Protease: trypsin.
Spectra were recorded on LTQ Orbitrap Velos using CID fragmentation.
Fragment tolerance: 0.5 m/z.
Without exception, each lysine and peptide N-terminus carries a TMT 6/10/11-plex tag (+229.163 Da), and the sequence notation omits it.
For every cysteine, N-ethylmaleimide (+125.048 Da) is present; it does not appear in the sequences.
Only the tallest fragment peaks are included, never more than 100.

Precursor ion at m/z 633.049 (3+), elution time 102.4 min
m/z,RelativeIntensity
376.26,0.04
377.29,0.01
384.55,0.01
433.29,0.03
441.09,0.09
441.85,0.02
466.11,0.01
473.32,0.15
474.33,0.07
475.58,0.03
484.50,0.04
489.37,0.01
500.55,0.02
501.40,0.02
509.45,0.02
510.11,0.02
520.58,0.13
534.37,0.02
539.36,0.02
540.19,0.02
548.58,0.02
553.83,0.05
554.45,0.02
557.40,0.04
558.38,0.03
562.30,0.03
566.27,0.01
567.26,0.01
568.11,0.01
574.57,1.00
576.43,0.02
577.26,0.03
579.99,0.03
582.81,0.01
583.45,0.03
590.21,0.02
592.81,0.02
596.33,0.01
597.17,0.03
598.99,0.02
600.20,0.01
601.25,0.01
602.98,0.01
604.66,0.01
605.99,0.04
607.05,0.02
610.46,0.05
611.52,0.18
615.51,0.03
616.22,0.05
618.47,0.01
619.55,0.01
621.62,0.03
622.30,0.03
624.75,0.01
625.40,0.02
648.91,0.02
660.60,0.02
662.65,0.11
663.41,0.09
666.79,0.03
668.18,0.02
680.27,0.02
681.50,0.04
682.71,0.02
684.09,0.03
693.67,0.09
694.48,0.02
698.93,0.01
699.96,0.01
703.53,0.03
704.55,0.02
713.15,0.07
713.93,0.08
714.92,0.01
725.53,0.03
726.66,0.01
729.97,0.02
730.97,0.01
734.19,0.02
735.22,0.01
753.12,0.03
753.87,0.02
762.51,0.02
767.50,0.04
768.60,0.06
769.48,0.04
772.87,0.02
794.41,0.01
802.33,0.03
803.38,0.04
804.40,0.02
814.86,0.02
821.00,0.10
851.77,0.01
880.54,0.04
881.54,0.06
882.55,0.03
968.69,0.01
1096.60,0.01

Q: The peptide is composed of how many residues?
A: Its length is 12 residues.

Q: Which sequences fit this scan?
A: TIIPLISQCTPK (99%)

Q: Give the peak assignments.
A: [(574.57, "y(3)"), (473.32, "y(2)"), (662.65, "b(9)++"), (441.09, "b(6)++"), (880.54, "b(6)"), (376.26, "y(1)"), (767.50, "b(5)"), (802.33, "y(4)"), (622.30, "y(8)++"), (509.45, "y(6)++"), (377.29, "y(1) isotope")]